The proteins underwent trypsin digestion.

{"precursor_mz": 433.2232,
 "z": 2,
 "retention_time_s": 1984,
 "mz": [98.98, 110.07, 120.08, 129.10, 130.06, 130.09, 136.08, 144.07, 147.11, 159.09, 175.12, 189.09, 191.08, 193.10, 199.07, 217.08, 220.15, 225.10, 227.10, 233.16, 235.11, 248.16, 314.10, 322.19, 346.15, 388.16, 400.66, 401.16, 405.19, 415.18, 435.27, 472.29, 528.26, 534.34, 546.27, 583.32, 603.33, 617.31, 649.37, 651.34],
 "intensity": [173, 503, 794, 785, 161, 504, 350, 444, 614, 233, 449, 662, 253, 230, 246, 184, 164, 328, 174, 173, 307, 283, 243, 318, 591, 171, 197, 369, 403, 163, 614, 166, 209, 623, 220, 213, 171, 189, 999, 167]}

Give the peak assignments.
y1 +R: 175.12
y2 +F: 322.19
y3 +L: 435.27
y4 +V: 534.34
y5 +D: 649.37
b2 +DT: 217.08
b2-H2O: 199.07
b3-H2O: 314.10
a2: 189.09
Imm-F: 120.08

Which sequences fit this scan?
{"DTDVLFR": "99%"}

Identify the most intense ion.
At m/z 649.37 the ion is y5, which denotes the last 5 residues (DVLFR), charge 1+.

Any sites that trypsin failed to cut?
Zero.